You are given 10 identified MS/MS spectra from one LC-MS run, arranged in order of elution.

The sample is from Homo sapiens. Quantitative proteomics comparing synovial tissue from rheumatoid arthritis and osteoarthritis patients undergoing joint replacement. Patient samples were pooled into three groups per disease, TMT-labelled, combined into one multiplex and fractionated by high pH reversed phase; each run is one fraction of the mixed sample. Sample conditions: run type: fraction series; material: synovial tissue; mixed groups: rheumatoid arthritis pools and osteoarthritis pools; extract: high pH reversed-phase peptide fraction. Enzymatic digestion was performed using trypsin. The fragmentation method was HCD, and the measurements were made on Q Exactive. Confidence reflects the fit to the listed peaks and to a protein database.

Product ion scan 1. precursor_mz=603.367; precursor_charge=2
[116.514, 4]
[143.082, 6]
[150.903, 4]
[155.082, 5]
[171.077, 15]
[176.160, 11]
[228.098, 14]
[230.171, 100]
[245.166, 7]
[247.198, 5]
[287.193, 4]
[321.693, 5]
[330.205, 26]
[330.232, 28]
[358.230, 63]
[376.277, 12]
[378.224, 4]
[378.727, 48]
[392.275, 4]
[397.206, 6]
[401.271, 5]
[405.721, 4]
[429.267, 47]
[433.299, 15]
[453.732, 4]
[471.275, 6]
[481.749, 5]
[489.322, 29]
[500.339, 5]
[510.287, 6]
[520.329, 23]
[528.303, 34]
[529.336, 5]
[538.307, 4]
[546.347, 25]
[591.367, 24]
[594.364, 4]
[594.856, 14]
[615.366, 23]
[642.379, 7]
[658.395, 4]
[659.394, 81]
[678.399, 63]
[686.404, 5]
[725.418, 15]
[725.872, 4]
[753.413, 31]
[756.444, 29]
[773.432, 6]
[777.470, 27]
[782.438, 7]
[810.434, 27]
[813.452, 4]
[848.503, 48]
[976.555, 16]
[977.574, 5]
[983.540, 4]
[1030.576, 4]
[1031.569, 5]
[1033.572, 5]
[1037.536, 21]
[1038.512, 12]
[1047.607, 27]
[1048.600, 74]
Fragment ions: y1+ +K[TMT6plex] at 376.28; y2+ +G at 433.30; y3+ +S at 520.33; y4+ +A at 591.37; y5+ +S at 678.40; y6+ +V at 777.47; y7+ +A at 848.50; b1+ +[TMT6plex]-Q at 358.23; b2+ +A at 429.27; b4+ +VS at 615.37; b5+ +A at 686.40; b6+ +S at 773.43; a1+ at 330.23; a2+ at 401.27; a3+ at 500.34; p-H2O++ at 594.36; p-NH3++ at 594.86; intact tag at 230.17
Call: [TMT6plex]-QAVSASGK[TMT6plex], confident
Intensity explained: 43% | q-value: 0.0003 | Residues the ladder does not order: none

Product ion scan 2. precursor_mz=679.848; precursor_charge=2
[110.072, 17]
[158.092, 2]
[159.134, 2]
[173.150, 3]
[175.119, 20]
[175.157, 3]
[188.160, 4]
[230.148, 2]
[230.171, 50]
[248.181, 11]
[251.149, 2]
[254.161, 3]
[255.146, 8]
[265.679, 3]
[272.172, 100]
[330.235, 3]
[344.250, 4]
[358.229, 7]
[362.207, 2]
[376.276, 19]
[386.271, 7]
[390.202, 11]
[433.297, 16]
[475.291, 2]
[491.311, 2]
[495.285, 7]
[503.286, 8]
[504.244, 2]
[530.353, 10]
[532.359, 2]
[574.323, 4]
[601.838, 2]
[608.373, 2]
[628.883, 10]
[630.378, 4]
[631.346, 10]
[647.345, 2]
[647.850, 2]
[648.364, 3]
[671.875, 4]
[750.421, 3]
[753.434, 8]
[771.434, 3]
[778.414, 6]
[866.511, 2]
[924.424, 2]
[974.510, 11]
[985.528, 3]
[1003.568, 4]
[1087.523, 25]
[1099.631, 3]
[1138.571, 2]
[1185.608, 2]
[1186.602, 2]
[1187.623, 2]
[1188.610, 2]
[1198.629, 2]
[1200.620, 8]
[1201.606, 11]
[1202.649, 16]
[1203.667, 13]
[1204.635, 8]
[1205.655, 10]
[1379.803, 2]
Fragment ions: y1+ +R at 175.12; y2+ +P at 272.17; b1+ +[TMT6plex]-C[Carbamidomethyl] at 390.20; b2+ +I at 503.29; b3+ +A at 574.32; b4+ +G at 631.35; b5+ +F at 778.41; b8+ +HGD at 1087.52; y1-NH3+ at 158.09; y2-H2O+ at 254.16; y2-NH3+ at 255.15; a1+ at 362.21; a2+ at 475.29; a5+ at 750.42; imm(H) at 110.07; intact tag at 230.17
Call: [TMT6plex]-C[Carbamidomethyl]IAGFHGDPR, confident
Intensity explained: 52% | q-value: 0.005 | Residues the ladder does not order: H6-D8

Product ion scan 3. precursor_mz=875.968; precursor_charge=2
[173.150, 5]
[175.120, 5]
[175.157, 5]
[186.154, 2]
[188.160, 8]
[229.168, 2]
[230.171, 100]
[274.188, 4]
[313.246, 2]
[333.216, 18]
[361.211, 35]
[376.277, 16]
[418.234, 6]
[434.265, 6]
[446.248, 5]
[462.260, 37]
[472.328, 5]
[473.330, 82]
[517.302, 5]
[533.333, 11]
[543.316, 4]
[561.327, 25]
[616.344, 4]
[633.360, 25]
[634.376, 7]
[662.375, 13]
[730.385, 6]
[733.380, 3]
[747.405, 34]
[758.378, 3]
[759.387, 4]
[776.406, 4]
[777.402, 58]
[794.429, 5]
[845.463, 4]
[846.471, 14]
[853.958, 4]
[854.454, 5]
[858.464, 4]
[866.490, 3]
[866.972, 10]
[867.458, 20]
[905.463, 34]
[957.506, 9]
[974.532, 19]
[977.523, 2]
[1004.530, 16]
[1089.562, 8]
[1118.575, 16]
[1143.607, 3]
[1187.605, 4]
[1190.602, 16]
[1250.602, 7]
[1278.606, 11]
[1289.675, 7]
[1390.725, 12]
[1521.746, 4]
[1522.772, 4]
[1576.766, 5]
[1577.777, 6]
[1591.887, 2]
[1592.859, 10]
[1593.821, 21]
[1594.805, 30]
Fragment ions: y1+ +K[TMT6plex] at 376.28; y2+ +P at 473.33; y3+ +C[Carbamidomethyl] at 633.36; y4+ +N at 747.41; y5+ +V at 846.47; y6+ +Q at 974.53; y7+ +D at 1089.56; y8+ +T at 1190.60; y9+ +V at 1289.68; y10+ +T at 1390.73; b1+ +[TMT6plex]-M at 361.21; b2+ +T at 462.26; b3+ +V at 561.33; b4+ +T at 662.38; b5+ +D at 777.40; b6+ +Q at 905.46; b7+ +V at 1004.53; b8+ +N at 1118.58; b9+ +C[Carbamidomethyl] at 1278.61; y6-NH3+ at 957.51; b3-H2O+ at 543.32; b5-H2O+ at 759.39; a1+ at 333.22; a2+ at 434.27; a3+ at 533.33; a4+ at 634.38; a9+ at 1250.60; p-NH3++ at 867.46; intact tag at 230.17
Call: [TMT6plex]-MTVTDQVNC[Carbamidomethyl]PK[TMT6plex], confident
Intensity explained: 77% | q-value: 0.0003 | Residues the ladder does not order: none

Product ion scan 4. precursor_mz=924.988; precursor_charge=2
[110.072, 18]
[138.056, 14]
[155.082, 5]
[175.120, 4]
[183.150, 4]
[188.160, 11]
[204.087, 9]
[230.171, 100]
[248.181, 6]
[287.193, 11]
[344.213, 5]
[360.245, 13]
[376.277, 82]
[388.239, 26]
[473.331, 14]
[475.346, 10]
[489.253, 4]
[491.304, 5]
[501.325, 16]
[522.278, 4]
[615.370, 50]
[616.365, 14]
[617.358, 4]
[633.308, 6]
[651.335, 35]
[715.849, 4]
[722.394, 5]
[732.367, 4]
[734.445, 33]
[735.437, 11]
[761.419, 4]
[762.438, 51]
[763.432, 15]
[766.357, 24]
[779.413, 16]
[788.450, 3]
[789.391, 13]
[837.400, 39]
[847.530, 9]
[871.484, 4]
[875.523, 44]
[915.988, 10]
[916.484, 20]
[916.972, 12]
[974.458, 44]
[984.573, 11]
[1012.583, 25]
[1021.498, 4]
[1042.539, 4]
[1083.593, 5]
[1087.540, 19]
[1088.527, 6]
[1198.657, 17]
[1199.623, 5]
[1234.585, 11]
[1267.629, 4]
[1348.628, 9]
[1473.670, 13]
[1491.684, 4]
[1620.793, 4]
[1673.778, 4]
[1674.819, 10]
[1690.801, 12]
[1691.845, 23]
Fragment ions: y1+ +K[TMT6plex] at 376.28; y2+ +D at 491.30; y3+ +C[Carbamidomethyl] at 651.34; y4+ +D at 766.36; y5+ +A at 837.40; y6+ +H at 974.46; y7+ +L at 1087.54; b1+ +[TMT6plex]-G at 287.19; b2+ +T at 388.24; b3+ +I at 501.33; b4+ +N at 615.37; b5+ +F at 762.44; b6+ +L at 875.52; b7+ +H at 1012.58; b9+ +AD at 1198.66; a2+ at 360.25; a3+ at 473.33; a5+ at 734.45; a6+ at 847.53; p-H2O++ at 915.99; p-NH3++ at 916.48; imm(H) at 110.07; intact tag at 230.17
Call: [TMT6plex]-GTINFLHADC[Carbamidomethyl]DK[TMT6plex], confident
Intensity explained: 69% | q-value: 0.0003 | Residues the ladder does not order: none

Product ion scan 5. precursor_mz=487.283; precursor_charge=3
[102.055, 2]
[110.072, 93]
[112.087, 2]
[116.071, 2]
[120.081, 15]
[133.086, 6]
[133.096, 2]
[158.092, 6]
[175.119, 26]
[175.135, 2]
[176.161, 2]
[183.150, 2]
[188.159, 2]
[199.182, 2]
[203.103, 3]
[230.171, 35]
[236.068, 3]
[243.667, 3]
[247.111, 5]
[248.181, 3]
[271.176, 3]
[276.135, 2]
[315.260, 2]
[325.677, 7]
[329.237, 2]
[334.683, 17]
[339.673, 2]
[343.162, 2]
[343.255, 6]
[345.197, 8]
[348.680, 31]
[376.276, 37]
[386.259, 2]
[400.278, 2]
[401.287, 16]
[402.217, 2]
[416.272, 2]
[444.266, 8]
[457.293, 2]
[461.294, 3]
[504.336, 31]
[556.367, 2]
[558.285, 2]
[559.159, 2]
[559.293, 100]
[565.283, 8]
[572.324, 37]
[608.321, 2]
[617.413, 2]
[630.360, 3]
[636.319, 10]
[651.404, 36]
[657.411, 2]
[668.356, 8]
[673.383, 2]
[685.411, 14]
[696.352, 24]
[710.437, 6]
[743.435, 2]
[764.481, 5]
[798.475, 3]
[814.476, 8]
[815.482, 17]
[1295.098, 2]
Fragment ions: y1+ +K[TMT6plex] at 376.28; y2+ +Q at 504.34; y3+ +F at 651.40; y4+ +L at 764.48; b1+ +[TMT6plex]-D at 345.20; b2+ +V at 444.27; b3+ +D at 559.29; b4+ +H at 696.35; b4++ at 348.68; b4-H2O++ at 339.67; a2+ at 416.27; a4+ at 668.36; int. FQ at 276.14; imm(H) at 110.07; imm(F) at 120.08; intact tag at 230.17
Call: [TMT6plex]-DVDHLFQK[TMT6plex], confident
Intensity explained: 63% | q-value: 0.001 | Residues the ladder does not order: none

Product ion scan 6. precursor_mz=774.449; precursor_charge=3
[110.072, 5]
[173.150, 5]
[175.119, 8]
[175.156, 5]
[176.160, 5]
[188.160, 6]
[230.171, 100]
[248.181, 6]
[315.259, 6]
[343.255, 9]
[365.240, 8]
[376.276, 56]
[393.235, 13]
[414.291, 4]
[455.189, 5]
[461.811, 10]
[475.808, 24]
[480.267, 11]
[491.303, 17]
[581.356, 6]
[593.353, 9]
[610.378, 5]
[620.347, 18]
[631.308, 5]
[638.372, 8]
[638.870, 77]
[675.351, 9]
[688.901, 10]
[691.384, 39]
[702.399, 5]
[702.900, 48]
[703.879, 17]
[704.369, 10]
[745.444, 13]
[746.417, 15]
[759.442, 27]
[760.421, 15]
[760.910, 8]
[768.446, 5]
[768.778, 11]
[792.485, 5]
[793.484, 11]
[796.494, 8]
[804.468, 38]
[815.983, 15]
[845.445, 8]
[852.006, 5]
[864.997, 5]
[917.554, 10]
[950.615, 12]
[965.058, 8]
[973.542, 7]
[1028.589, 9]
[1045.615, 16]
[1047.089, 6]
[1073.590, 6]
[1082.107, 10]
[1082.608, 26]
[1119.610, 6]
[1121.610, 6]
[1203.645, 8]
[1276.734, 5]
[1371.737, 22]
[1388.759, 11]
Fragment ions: y1+ +K[TMT6plex] at 376.28; y2+ +D at 491.30; y3+ +E at 620.35; y4+ +A at 691.38; y5+ +L at 804.47; y6+ +I at 917.55; y7+ +Q at 1045.62; y10+ +PND at 1371.74; y11++ +K[TMT6plex] at 865.00; y13++ +SL at 965.06; b1+ +[TMT6plex]-Y at 393.24; b2+ +S at 480.27; b3+ +L at 593.35; b4+ +K[TMT6plex] at 950.62; b4++ at 475.81; b6++ +PN at 581.36; b7+ +D at 1276.73; b7++ at 638.87; b8++ +Q at 702.90; b9++ +I at 759.44; b10++ +L at 815.98; b13++ +AED at 973.54; y7-NH3+ at 1028.59; a1+ at 365.24; p-H2O+++ at 768.45; p-NH3+++ at 768.78; int. PNDQ at 455.19; intact tag at 230.17
Call: [TMT6plex]-YSLK[TMT6plex]PNDQILAEDK[TMT6plex], confident
Intensity explained: 67% | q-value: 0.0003 | Residues the ladder does not order: P5-N6

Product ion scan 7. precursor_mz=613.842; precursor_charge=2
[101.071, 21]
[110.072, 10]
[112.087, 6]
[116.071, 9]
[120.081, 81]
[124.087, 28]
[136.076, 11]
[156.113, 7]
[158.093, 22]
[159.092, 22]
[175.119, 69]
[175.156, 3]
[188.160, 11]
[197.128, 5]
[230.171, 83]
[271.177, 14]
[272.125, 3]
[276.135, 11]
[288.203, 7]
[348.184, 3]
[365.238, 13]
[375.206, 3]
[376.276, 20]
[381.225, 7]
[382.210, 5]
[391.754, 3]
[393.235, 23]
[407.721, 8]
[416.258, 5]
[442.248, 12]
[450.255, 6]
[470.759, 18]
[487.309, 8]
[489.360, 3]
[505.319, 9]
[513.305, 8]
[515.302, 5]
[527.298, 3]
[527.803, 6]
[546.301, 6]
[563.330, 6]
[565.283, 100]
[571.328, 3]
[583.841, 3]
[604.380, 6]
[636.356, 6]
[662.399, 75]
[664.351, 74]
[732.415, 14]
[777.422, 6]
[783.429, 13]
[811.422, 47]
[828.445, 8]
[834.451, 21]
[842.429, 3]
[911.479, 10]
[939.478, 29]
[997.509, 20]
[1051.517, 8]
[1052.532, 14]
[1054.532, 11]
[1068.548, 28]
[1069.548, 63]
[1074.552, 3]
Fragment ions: y1+ +R at 175.12; y2+ +I at 288.20; y3+ +Q at 416.26; y4+ +F at 563.33; y5+ +V at 662.40; y6+ +D at 777.42; y7+ +G at 834.45; b1+ +[TMT6plex]-Y at 393.24; b2+ +G at 450.26; b3+ +D at 565.28; b4+ +V at 664.35; b5+ +F at 811.42; b6+ +Q at 939.48; y1-NH3+ at 158.09; y2-NH3+ at 271.18; y4-NH3+ at 546.30; a1+ at 365.24; a4+ at 636.36; a5+ at 783.43; a6+ at 911.48; int. GDV at 272.13; int. FQ at 276.14; int. VFQ at 375.21; imm(Q) at 101.07; imm(R-NH3) at 112.09; imm(F) at 120.08; imm(Y) at 136.08; intact tag at 230.17
Call: [TMT6plex]-YGDVFQIR, confident
Intensity explained: 66% | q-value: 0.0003 | Residues the ladder does not order: none

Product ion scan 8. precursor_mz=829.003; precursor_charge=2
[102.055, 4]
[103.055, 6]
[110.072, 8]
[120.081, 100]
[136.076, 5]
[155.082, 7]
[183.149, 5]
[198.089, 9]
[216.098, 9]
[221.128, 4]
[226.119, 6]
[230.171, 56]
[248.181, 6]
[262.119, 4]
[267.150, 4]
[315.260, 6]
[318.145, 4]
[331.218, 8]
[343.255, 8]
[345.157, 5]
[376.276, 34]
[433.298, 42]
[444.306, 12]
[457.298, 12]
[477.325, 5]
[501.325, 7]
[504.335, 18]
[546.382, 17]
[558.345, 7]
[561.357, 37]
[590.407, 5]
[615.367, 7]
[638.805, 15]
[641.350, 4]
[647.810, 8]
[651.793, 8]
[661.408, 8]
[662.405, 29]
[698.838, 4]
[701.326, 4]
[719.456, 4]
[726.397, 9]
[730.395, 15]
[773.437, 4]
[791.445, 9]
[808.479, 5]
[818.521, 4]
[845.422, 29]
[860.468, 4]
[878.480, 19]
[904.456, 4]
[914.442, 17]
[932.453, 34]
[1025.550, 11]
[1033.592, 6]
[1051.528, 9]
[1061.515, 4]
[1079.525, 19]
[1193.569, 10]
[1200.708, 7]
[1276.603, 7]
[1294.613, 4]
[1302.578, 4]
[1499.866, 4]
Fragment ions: y1+ +K[TMT6plex] at 376.28; y2+ +T at 477.33; y3+ +L at 590.41; y4+ +E at 719.46; y5+ +V at 818.52; y9+ at 1200.71; b1+ +[TMT6plex]-L at 343.26; b2+ +N at 457.30; b5+ +PGD at 726.40; a1+ at 315.26; imm(E) at 102.06; intact tag at 230.17
Call: [TMT6plex]-LNPGDIVELTK[TMT6plex], probable
Intensity explained: 19% | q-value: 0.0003 | Residues the ladder does not order: P3-D5

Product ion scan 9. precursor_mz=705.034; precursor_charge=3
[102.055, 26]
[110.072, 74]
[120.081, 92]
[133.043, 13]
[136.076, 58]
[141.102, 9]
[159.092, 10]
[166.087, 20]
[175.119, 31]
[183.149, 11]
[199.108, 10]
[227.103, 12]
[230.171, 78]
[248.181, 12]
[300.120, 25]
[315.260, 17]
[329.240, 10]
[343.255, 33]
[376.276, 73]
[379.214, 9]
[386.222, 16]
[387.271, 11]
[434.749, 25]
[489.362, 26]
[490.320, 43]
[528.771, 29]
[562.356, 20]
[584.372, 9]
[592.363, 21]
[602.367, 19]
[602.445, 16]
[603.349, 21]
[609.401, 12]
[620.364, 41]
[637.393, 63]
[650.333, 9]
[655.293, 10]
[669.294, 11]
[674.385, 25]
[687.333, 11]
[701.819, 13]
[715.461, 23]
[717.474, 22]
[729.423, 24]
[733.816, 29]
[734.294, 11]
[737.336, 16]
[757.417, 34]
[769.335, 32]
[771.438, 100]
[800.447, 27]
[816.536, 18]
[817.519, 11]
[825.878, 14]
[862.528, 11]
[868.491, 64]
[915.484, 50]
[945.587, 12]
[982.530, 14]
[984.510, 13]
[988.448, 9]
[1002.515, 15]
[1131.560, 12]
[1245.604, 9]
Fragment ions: y1+ +R at 175.12; y3+ +VL at 387.27; y5+ +SE at 603.35; y6+ +A at 674.39; y7+ +P at 771.44; y7++ at 386.22; y8+ +P at 868.49; y8++ at 434.75; y9+ +N at 982.53; b1+ +[TMT6plex]-I at 343.26; b2+ +F at 490.32; b3+ +F at 637.39; b5+ +YD at 915.48; b6+ +S at 1002.52; b7+ +E at 1131.56; b8+ +N at 1245.60; b6-H2O+ at 984.51; a1+ at 315.26; a3+ at 609.40; imm(E) at 102.06; imm(F) at 120.08; imm(Y) at 136.08; intact tag at 230.17
Call: [TMT6plex]-IFFYDSENPPASEVLR, confident
Intensity explained: 50% | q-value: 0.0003 | Residues the ladder does not order: Y4-D5, S12-E13, V14-L15

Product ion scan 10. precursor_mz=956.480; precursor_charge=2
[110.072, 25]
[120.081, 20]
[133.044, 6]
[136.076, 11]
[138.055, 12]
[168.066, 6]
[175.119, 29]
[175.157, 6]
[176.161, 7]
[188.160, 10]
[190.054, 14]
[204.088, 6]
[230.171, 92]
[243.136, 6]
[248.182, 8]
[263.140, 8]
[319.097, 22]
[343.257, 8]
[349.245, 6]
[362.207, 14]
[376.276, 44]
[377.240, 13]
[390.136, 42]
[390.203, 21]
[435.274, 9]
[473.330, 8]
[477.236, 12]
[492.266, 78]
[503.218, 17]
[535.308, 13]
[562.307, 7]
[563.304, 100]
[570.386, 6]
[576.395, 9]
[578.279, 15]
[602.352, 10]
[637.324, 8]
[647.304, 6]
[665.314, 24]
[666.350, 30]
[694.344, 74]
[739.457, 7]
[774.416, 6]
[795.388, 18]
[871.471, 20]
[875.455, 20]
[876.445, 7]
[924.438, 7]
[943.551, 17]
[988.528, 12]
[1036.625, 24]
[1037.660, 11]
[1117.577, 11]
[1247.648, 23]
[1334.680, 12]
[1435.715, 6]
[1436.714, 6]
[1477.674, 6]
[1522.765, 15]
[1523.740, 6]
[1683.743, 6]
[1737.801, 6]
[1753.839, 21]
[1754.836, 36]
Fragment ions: y1+ +R at 175.12; y3+ +FL at 435.27; y6+ +AC[Carbamidomethyl]E at 795.39; y7+ +E at 924.44; y10+ +PLL at 1247.65; y11+ +S at 1334.68; y12+ +T at 1435.72; y13+ +S at 1522.77; b1+ +[TMT6plex]-C[Carbamidomethyl] at 390.20; b2+ +S at 477.24; b3+ +T at 578.28; b4+ +S at 665.31; b6+ +PL at 875.46; b7+ +L at 988.53; b8+ +E at 1117.58; b11+ +AC[Carbamidomethyl]E at 1477.67; b4-H2O+ at 647.30; a1+ at 362.21; a4+ at 637.32; imm(F) at 120.08; imm(C(cam)) at 133.04; intact tag at 230.17; y12+ 13C at 1436.71
Call: [TMT6plex]-C[Carbamidomethyl]STSPLLEAC[Carbamidomethyl]EFLR, confident
Intensity explained: 34% | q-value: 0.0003 | Residues the ladder does not order: P5-L6, A9-E11, F12-L13